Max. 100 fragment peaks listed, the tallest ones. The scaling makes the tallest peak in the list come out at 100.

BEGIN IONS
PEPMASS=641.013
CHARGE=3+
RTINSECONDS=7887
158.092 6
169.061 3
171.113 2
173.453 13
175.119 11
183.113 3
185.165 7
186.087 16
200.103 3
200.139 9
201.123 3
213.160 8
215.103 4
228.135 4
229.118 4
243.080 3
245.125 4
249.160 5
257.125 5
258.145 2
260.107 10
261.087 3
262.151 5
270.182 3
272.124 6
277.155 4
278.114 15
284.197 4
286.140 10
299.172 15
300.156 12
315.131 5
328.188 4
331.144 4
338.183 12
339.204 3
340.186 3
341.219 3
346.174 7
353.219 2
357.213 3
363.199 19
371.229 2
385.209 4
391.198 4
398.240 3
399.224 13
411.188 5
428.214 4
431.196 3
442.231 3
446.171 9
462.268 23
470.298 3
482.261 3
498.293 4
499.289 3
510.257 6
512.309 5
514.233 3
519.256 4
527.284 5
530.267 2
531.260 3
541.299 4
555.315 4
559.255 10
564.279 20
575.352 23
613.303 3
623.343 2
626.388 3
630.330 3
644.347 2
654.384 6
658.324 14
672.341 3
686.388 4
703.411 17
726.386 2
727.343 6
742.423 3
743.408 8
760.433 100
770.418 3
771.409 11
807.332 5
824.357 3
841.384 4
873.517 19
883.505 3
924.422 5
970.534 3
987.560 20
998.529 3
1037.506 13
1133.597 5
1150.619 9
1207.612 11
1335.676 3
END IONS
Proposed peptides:
1. MQADLVLYNIGQLVTSR [99%]
Mods: none; Theoretical neutral mass: 1920.0139 Da; Bond coverage: 15 of 16; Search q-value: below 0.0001; Source protein: Imidazolonepropionase (hutI, Q8RFG1); Residues: 1-17; Neutral mass: 1920.017 Da; Stretches of unproven order: M1-Q2
Identified fragments:
ion	m/z
y1	175.119
y2	262.151
y3	363.199
y4	462.268
y5	575.352
y6	703.411
y7	760.433
y8	873.517
y9	987.560
y10	1150.619
b2	260.107
b3	331.144
b4	446.171
b5	559.255
b6	658.324
b7	771.409
y1-NH3	158.092
y2-NH3	245.125
y3-NH3	346.174
y6-NH3	686.388
y7-H2O	742.423
y7-NH3	743.408
y9-NH3	970.534
y10-NH3	1133.597
b2-NH3	243.080
a5	531.260
a6	630.330
int IG	171.113
int VT-H2O	183.113
int LV-CO	185.165
int GQ	186.087
int QA	200.103
int NI-CO	200.139
int VT	201.123
int LV	213.160
int NI	228.135
int DL	229.118
int LY-CO	249.160
int LY	277.155
int YN	278.114
int IGQ	299.172
int ADL	300.156
int QAD	315.131
int DLV	328.188
int QLV	341.219
int LYN	391.198
int GQLV	398.240
int ADLV	399.224
int QADL	428.214

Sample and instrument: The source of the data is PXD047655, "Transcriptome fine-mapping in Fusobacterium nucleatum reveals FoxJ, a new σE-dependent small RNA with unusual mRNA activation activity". The sample is from Fusobacterium nucleatum subsp. nucleatum ATCC 23726. Enzyme: trypsin. Precursors were fragmented using HCD; instrument: Orbitrap Fusion.